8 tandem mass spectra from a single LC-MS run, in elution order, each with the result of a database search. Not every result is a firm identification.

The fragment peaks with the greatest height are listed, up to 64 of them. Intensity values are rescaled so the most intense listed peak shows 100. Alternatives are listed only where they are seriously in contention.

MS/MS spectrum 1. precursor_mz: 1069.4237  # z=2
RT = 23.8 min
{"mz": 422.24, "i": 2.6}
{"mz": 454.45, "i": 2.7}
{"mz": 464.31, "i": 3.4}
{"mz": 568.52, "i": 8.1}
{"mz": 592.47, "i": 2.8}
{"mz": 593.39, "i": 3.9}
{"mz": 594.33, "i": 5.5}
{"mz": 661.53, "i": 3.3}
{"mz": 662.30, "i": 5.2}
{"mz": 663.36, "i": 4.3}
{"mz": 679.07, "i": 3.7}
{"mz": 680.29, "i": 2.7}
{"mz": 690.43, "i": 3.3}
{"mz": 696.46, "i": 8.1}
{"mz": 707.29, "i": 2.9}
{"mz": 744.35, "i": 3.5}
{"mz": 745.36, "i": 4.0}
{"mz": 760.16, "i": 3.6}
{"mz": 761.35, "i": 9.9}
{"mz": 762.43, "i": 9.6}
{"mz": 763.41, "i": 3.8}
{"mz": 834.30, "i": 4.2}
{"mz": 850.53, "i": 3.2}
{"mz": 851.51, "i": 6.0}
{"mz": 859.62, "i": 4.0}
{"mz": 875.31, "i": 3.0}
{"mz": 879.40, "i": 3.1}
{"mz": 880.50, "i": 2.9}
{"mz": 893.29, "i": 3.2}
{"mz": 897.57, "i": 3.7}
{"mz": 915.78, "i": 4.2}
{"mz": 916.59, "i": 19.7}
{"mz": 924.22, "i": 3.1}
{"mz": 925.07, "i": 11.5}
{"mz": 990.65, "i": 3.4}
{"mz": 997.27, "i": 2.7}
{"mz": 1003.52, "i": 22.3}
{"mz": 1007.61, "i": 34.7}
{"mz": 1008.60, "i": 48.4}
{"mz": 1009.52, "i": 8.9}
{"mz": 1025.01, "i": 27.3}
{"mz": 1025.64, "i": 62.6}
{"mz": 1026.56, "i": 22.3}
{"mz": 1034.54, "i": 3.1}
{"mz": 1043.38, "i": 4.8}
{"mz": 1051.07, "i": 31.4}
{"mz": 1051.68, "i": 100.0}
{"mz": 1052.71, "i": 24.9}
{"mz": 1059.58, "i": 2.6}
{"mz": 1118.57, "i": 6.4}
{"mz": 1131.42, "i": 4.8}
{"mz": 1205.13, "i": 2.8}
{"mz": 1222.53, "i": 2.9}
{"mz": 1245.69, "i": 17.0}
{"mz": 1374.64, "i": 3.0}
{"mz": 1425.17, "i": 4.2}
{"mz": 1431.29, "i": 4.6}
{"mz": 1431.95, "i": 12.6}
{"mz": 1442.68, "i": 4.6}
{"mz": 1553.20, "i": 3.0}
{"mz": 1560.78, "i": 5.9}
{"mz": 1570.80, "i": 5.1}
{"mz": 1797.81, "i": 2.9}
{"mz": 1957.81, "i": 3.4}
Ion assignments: 454.45 [y3 +LC[Carbamidomethyl]R[Label:13C(6)]] | 568.52 [y4 +N] | 696.46 [y5 +Q] | 859.62 [y6 +Y] | 916.59 [y7 +G] | 1003.52 [y8 +S] | 1245.69 [y10 +NQ] | 1374.64 [y11 +E] | 1431.95 [y12 +G] | 1560.78 [y13 +E] | 925.07 [y15²⁺ +C[Carbamidomethyl]Q] | 707.29 [b5] | 893.29 [b7 +GE] | 1007.61 [b8 +N] | 1222.53 [b10 +QS] | 1442.68 [b12 +GY] | 1570.80 [b13 +Q] | 1797.81 [b15 +NL] | 1957.81 [b16 +C[Carbamidomethyl]] | 690.43 [b5-NH3] | 875.31 [b7-H2O] | 1118.57 [b9-NH3] | 422.24 [a3]
Suggested sequence: C[Carbamidomethyl]EC[Carbamidomethyl]QEGENQSGYQNLC[Carbamidomethyl]R[Label:13C(6)]
Probability correct: 0.99
Elemental formula: C75[13C]6H126N28O34S3 | Cleavages seen: 14 of 16

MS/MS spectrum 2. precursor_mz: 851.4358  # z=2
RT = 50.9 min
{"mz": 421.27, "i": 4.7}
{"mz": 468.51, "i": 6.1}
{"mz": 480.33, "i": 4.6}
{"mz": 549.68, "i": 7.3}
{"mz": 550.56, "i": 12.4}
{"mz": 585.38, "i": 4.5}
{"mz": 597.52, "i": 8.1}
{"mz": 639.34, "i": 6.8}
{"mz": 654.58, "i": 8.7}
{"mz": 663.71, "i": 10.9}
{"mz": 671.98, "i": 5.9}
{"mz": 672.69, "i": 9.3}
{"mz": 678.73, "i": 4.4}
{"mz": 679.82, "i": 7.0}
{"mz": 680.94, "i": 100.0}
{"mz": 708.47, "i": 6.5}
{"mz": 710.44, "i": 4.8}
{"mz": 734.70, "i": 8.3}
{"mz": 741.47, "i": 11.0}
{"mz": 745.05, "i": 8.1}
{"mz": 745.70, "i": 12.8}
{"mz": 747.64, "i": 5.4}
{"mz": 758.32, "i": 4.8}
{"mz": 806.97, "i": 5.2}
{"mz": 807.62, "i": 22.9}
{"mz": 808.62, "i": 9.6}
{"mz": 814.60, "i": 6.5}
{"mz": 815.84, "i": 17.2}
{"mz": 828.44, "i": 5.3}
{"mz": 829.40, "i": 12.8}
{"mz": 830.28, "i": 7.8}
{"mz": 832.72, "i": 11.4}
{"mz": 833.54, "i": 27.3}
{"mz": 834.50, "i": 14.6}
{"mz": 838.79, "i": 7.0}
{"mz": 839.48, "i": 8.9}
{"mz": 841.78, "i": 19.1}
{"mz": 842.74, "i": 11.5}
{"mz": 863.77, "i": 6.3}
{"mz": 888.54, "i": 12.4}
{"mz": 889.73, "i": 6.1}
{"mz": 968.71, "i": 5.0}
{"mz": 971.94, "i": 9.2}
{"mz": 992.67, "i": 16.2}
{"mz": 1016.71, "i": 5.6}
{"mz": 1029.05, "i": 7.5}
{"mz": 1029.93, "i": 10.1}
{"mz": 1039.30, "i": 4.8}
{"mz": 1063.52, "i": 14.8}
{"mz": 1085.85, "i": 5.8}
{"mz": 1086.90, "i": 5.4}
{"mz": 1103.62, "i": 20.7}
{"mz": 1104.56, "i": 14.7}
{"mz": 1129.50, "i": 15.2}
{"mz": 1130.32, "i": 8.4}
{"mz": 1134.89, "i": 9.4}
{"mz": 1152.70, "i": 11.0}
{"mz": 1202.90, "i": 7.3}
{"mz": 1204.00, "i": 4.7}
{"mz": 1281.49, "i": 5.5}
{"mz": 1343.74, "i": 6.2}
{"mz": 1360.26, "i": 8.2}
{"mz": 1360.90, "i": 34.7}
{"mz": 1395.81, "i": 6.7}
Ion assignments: 663.71 [y6] | 734.70 [y7 +A] | 863.77 [y8 +E] | 992.67 [y9 +E] | 1063.52 [y10 +A] | 1360.90 [y13 +PEA] | 680.94 [y13²⁺] | 745.70 [y14²⁺ +E] | 710.44 [b7] | 839.48 [b8 +E] | 968.71 [b9 +E] | 1152.70 [b11 +AL] | 1395.81 [b13 +EN] | 550.56 [y5 or b5-H2O] | 1134.89 [y11 or b11-H2O]
Suggested sequence: VLEPEAAEEALENGPK[Label:13C(6)]
Probability correct: 0.99
Elemental formula: C67[13C]6H118N18O28 | Cleavages seen: 9 of 15

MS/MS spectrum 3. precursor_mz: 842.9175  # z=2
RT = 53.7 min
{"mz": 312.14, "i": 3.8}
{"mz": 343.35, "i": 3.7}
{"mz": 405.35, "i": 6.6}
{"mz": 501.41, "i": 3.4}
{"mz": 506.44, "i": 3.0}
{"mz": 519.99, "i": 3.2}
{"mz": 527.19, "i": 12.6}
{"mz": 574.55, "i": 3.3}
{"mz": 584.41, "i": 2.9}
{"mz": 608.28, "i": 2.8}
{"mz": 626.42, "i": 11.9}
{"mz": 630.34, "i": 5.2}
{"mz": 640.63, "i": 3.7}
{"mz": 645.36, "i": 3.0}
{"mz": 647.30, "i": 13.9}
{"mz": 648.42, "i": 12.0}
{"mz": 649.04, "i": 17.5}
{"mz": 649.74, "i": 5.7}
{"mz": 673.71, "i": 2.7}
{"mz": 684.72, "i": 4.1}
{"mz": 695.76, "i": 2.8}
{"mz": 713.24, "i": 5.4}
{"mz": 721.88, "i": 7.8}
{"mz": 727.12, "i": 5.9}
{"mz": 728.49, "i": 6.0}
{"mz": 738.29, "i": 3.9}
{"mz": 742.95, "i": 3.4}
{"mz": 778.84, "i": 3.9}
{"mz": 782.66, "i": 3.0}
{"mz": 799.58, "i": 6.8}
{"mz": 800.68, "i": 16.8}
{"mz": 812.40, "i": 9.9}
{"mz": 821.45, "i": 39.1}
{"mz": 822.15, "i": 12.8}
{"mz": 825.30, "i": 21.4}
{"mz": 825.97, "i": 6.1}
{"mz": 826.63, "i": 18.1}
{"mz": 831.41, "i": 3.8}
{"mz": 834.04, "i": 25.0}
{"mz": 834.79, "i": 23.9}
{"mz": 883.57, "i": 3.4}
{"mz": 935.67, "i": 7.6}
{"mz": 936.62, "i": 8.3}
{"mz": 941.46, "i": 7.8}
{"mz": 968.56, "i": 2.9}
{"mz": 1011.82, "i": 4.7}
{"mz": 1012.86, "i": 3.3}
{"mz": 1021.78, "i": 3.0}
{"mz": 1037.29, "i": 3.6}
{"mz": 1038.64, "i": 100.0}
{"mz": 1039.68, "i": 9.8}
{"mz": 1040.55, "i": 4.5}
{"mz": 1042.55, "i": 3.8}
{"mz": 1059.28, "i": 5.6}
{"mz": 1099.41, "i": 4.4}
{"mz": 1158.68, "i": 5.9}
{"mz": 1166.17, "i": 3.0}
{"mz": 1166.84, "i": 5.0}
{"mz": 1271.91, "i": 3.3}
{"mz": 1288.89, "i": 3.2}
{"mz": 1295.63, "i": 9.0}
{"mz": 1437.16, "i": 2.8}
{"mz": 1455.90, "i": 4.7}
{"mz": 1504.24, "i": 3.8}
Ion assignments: 312.14 [y2 +MR[Label:13C(6)]] | 527.19 [y4 +NT] | 626.42 [y5 +V] | 812.40 [y7 +SV] | 941.46 [y8 +E] | 1038.64 [y9 +P] | 519.99 [y9²⁺] | 1295.63 [y11 +EQ] | 721.88 [y12²⁺ +F] | 647.30 [b5] | 1158.68 [b10] | 608.28 [y5-H2O] | 501.41 [b4-H2O] | 630.34 [b5-NH3] | 1042.55 [b9-NH3] | 834.04 [parent-H2O²⁺] | 834.79 [parent-NH3²⁺] | 1039.68 [y9 iso1]
Suggested sequence: EIFEQPESVVNTMR[Label:13C(6)]
Probability correct: 0.99
Elemental formula: C66[13C]6H115N19O25S | Cleavages seen: 8 of 13

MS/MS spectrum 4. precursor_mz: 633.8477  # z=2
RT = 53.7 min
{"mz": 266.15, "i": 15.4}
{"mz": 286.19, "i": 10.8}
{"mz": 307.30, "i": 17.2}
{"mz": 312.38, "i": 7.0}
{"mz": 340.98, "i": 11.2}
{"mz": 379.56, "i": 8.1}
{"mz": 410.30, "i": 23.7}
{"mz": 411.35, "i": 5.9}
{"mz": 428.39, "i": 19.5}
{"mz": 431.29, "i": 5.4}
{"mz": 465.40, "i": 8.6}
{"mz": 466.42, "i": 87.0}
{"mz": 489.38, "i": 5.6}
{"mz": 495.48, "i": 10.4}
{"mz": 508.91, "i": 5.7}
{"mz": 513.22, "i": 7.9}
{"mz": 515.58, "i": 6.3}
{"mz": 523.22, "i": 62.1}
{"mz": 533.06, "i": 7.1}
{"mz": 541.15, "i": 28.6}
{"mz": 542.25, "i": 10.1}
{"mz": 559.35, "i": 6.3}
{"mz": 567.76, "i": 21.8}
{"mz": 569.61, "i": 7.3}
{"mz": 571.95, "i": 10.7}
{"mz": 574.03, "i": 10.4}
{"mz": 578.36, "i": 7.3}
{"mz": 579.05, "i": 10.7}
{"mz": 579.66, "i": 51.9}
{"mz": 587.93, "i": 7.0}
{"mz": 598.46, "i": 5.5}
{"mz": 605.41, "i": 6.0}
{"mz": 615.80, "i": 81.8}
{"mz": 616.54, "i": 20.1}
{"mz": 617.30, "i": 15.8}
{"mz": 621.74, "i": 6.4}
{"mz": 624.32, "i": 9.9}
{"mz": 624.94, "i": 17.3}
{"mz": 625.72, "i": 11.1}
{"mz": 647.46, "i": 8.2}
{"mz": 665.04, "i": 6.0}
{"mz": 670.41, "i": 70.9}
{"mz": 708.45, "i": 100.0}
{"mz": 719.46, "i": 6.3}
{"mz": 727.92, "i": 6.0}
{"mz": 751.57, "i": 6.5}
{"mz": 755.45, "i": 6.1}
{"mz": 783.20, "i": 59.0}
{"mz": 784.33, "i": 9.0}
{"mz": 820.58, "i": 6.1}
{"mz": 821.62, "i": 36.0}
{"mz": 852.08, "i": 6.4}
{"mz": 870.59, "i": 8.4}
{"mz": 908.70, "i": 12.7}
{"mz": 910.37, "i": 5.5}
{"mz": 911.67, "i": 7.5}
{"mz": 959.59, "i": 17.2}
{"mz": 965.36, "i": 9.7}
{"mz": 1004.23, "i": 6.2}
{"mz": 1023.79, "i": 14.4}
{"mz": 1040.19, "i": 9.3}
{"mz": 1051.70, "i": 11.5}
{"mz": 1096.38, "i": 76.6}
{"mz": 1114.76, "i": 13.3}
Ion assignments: 266.15 [y2 +IK[Label:13C(6)]] | 379.56 [y3 +L] | 466.42 [y4 +S] | 579.66 [y5 +I] | 708.45 [y6 +E] | 821.62 [y7 +L] | 908.70 [y8 +S] | 1023.79 [y9 +D] | 569.61 [y10²⁺ +N] | 559.35 [b5] | 1114.76 [b10] | 428.39 [b4-H2O] | 670.41 [b6-H2O] | 870.59 [b8-H2O] | 624.94 [parent-H2O²⁺]
Suggested sequence: ENDSLEISLIK[Label:13C(6)]
Probability correct: 0.99
Elemental formula: C48[13C]6H93N13O21 | Cleavages seen: 10 of 10

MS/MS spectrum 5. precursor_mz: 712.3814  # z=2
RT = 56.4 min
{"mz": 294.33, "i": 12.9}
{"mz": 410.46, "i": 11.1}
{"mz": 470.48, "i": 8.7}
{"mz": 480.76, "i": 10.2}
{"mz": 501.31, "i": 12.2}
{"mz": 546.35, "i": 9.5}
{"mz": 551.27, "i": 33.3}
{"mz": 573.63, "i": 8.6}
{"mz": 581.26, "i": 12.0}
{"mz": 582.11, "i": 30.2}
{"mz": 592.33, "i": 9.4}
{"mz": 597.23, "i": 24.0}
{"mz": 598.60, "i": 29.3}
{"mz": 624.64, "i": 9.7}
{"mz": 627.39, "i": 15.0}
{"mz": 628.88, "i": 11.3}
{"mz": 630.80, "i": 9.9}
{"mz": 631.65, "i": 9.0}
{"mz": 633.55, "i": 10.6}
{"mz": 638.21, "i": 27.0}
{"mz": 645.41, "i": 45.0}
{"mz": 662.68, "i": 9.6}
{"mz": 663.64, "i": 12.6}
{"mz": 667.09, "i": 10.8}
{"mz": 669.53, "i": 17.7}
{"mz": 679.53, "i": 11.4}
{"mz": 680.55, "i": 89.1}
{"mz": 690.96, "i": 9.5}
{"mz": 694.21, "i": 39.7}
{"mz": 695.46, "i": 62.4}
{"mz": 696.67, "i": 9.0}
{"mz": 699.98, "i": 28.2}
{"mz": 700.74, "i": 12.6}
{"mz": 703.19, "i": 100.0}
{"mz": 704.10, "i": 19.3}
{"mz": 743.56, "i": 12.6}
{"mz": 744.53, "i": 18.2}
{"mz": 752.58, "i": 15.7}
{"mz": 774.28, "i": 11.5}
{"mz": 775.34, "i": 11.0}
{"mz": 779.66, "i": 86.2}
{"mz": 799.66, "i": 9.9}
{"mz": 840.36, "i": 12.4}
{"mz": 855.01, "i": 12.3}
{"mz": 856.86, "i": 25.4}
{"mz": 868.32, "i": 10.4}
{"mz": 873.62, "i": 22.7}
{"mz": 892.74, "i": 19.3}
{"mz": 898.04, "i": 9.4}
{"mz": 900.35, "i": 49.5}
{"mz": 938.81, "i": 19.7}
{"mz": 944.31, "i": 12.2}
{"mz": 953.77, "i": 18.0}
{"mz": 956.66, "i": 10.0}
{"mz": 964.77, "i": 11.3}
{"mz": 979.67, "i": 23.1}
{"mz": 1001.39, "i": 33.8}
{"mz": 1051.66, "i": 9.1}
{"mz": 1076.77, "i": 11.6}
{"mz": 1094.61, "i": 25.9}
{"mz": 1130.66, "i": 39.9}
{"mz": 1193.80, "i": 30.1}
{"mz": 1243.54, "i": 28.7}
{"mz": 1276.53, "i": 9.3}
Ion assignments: 294.33 [y2 +IR[Label:13C(6)]] | 551.27 [y4 +QE] | 680.55 [y5 +E] | 779.66 [y6 +V] | 892.74 [y7 +L] | 979.67 [y8 +S] | 1094.61 [y9 +D] | 1193.80 [y10 +V] | 645.41 [b6] | 744.53 [b7 +V] | 873.62 [b8 +E] | 1001.39 [b9 +Q] | 1130.66 [b10 +E] | 1243.54 [b11 +I] | 627.39 [b6-H2O] | 703.19 [parent-H2O²⁺]
Suggested sequence: VMVDSLVEQEIR[Label:13C(6)]
Probability correct: 0.99
Elemental formula: C54[13C]6H104N16O21S | Cleavages seen: 10 of 11

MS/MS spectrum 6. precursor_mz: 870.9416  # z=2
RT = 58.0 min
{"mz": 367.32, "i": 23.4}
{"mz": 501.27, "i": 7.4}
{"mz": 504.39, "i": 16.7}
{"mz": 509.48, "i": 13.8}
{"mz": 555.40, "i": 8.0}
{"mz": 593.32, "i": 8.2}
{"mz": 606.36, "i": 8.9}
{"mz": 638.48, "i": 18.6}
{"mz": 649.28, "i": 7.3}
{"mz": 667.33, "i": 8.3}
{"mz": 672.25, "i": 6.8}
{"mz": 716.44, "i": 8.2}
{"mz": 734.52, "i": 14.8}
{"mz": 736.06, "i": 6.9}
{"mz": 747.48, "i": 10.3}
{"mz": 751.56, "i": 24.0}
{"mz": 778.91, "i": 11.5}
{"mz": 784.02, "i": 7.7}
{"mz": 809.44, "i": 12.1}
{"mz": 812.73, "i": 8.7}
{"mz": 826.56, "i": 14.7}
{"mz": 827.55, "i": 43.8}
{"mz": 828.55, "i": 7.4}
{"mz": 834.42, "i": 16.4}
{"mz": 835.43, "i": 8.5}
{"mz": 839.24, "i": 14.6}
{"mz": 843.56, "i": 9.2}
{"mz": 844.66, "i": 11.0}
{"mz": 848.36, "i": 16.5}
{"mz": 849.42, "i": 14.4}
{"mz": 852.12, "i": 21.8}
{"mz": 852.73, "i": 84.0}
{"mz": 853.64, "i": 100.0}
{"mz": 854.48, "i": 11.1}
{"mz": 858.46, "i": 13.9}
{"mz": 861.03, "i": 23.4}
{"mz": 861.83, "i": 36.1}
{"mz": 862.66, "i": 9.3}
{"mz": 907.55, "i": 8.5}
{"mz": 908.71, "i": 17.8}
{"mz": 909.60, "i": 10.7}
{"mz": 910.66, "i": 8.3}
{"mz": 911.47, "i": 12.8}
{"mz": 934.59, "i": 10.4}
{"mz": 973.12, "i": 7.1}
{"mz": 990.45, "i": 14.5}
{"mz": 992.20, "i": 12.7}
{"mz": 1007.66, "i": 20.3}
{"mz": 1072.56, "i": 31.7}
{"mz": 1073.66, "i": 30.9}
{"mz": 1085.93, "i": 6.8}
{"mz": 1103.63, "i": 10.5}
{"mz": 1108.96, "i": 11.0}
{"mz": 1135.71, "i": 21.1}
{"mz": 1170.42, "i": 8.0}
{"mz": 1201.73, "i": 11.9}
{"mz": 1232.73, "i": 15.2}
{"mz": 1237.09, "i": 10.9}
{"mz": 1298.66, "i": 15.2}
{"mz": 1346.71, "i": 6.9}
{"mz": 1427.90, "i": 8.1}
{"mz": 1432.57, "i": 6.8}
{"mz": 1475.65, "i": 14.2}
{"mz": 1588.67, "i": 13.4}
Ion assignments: 509.48 [y4] | 638.48 [y5 +E] | 751.56 [y6 +L] | 1007.66 [y8 +QQ] | 504.39 [y8²⁺] | 1135.71 [y9 +Q] | 1298.66 [y10 +Y] | 1427.90 [y11 +E] | 778.91 [y12²⁺ +E] | 606.36 [b5] | 990.45 [b8 +QQQ] | 1103.63 [b9 +L] | 1232.73 [b10 +E] | 1346.71 [b11 +N] | 1475.65 [b12 +E] | 716.44 [b6-H2O] | 734.52 [b6 or y6-NH3] | 861.83 [parent-H2O²⁺]
Suggested sequence: ALEEYQQQLENELK[Label:13C(6)]
Probability correct: 0.99
Elemental formula: C69[13C]6H119N19O28 | Cleavages seen: 10 of 13

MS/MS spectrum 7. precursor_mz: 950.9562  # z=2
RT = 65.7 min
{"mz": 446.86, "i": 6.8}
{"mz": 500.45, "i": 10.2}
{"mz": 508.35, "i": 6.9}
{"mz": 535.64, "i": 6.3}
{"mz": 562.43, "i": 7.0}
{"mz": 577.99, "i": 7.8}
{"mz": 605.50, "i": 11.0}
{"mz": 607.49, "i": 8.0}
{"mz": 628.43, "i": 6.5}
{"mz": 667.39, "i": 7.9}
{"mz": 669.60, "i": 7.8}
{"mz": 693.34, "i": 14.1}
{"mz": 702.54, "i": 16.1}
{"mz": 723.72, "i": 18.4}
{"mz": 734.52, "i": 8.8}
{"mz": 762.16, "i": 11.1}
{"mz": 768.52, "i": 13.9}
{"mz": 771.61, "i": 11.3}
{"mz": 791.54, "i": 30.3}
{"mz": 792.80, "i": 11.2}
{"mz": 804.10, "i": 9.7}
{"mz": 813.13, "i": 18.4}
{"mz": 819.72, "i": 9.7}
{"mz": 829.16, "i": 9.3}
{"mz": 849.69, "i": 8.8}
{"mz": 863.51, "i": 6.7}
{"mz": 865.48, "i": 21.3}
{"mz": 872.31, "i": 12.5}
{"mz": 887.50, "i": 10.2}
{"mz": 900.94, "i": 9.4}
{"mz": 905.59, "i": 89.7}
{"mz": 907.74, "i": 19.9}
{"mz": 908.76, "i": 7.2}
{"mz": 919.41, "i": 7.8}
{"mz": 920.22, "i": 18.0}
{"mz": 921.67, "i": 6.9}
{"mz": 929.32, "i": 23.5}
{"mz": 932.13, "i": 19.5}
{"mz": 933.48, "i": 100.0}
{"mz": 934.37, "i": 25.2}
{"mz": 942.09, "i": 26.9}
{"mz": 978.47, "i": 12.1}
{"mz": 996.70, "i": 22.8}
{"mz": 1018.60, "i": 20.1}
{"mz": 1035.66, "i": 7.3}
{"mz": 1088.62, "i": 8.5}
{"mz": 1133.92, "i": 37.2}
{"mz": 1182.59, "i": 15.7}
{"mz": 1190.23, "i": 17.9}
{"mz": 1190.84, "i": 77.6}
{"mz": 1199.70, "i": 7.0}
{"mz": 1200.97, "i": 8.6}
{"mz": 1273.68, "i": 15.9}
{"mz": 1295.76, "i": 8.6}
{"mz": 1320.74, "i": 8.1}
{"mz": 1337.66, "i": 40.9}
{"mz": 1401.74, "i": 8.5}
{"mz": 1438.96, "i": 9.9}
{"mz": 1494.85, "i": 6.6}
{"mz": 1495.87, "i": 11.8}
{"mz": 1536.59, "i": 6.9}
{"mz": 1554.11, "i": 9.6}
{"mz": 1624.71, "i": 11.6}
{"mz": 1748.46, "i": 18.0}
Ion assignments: 500.45 [y4] | 628.43 [y5 +Q] | 791.54 [y6 +Y] | 905.59 [y7 +N] | 1018.60 [y8 +I] | 1133.92 [y9 +D] | 1190.84 [y10 +G] | 1337.66 [y11 +F] | 669.60 [y11²⁺] | 1438.96 [y12 +T] | 1624.71 [y14 +AD] | 813.13 [y14²⁺] | 768.52 [b7] | 996.70 [b9 +DI] | 1273.68 [b11 +NY] | 1401.74 [b12 +Q] | 887.50 [y7-H2O] | 1320.74 [y11-NH3] | 804.10 [y14-H2O²⁺] | 693.34 [b6-H2O] | 865.48 [b8-H2O] | 978.47 [b9-H2O] | 942.09 [parent-H2O²⁺]
Suggested sequence: IYADTFGDINYQEFAK[Label:13C(6)]
Probability correct: 0.99
Elemental formula: C82[13C]6H123N19O28 | Cleavages seen: 10 of 15

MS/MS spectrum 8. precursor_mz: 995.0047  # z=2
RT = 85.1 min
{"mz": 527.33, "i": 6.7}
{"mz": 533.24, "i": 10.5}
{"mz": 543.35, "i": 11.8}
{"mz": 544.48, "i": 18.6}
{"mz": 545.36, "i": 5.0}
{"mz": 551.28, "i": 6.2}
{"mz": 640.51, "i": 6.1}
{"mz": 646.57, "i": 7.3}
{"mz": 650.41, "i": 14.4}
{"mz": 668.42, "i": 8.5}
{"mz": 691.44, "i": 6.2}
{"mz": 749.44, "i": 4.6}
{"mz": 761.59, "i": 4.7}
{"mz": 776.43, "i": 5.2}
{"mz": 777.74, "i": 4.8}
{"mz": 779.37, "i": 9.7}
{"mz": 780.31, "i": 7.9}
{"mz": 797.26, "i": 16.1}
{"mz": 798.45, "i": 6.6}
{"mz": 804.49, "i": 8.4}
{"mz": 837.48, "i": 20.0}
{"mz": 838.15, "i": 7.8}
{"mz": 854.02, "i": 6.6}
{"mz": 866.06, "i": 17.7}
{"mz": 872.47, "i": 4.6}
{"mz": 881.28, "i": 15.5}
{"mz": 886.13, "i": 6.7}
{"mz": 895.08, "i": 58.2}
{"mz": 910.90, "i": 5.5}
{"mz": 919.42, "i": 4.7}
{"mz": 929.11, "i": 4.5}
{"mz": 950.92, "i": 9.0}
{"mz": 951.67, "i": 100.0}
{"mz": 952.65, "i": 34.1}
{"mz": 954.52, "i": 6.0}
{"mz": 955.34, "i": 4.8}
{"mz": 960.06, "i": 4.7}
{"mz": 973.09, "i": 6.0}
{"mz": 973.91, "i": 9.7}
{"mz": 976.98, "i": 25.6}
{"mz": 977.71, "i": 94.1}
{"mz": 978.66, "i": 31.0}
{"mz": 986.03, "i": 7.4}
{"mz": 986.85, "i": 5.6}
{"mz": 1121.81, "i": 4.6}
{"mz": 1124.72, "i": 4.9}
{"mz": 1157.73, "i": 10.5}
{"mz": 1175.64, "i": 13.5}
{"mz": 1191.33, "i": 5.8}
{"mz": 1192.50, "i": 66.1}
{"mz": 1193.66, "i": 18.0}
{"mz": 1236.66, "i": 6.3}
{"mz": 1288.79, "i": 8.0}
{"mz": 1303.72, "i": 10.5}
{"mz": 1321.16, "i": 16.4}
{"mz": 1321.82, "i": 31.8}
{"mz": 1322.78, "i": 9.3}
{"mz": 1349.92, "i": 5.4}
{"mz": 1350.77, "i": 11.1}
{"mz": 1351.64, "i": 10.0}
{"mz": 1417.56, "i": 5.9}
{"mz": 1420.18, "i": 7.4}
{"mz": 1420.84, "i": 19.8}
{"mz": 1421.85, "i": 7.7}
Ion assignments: 1192.50 [y10] | 1321.82 [y11 +E] | 1420.84 [y12 +V] | 895.08 [y16²⁺] | 951.67 [y17²⁺ +L] | 668.42 [b7] | 797.26 [b8 +E] | 837.48 [y15-H2O²⁺] | 551.28 [b6-H2O] | 650.41 [b7-H2O] | 779.37 [b8-H2O] | 986.03 [parent-H2O²⁺] | 798.45 [b8 iso1] | 1193.66 [y10 iso1] | 1322.78 [y11 iso1] | 1421.85 [y12 iso1]
Suggested sequence: SLPASLVEPDFVM[Oxidation]TDFAK[Label:13C(6)]
Probability correct: 0.80
Other contenders: something else, 0.20

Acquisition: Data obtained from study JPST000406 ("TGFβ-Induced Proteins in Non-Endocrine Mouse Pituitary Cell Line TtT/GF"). Sample organism: Mus musculus. Recorded for this sample: strain: TtT/GF; material: cultured cells; silac mix: vehicle (light) and TGFβ (heavy); fraction: fraction 2. The protease used was trypsin. Instrument for these spectra: LTQ Orbitrap. MS2 resolution: low (0.5 m/z tolerance).